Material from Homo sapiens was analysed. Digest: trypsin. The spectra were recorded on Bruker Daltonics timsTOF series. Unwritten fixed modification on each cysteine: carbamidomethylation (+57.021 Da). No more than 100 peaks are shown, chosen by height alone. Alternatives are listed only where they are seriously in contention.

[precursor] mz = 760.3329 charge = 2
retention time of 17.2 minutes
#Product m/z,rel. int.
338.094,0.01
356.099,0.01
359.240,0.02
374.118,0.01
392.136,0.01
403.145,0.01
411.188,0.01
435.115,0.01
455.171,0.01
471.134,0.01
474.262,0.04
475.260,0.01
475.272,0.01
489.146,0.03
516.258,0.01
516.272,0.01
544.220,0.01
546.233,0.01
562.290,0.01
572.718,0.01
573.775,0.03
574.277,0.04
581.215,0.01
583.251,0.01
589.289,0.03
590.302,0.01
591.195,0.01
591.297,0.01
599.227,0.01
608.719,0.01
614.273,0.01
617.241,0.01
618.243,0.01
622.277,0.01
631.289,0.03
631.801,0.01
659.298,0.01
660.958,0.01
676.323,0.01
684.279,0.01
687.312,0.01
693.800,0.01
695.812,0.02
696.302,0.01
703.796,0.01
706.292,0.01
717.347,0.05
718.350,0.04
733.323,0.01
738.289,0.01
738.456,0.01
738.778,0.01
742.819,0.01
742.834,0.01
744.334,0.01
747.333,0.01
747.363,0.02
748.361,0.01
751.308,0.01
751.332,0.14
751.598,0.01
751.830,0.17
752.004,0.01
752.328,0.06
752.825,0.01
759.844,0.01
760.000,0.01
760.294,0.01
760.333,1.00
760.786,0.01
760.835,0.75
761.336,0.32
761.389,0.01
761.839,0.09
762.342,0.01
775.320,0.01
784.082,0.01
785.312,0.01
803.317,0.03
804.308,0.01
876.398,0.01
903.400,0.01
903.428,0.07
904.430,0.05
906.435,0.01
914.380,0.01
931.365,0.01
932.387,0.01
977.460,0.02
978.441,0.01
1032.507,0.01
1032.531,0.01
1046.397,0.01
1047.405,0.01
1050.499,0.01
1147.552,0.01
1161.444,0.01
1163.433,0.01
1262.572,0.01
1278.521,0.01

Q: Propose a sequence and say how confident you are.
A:
* EEDDKWQDDLAR | 99%

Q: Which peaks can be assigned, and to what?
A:
* 359.240 = y3
* 474.262 = y4
* 589.289 = y5
* 717.347 = y6
* 903.428 = y7
* 516.272 = y8++
* 573.775 = y9++
* 631.289 = y10++
* 695.812 = y11++
* 374.118 = b3
* 489.146 = b4
* 617.241 = b5
* 803.317 = b6
* 931.365 = b7
* 1046.397 = b8
* 1161.444 = b9
* 581.215 = b9++
* 622.277 = y10-H2O++
* 687.312 = y11-NH3++
* 471.134 = b4-H2O
* 599.227 = b5-H2O
* 785.312 = b6-H2O
* 775.320 = a6
* 751.332 = prec-H2O++
* 751.830 = prec-NH3++
* 760.333 = prec++
* 574.277 = y9++ isotope
* 618.243 = b5 isotope
* 718.350 = y6 isotope
* 752.328 = prec-NH3++ isotope
* 752.825 = prec-NH3++ 2nd isotope
* 760.835 = prec++ isotope
* 761.336 = prec++ 2nd isotope
* 761.839 = prec++ 3rd isotope
* 904.430 = y7 isotope
* 1047.405 = b8 isotope

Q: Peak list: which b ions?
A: b3, b4, b5, b6, b7, b8 and b9.

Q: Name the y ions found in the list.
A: y3, y4, y5, y6, y7, y8, y9, y10 and y11.

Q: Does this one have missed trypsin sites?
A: 1 skipped, after K5.

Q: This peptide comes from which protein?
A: LIM and calponin homology domains-containing protein 1 (LIMCH1, Q9UPQ0), residues 359 to 370.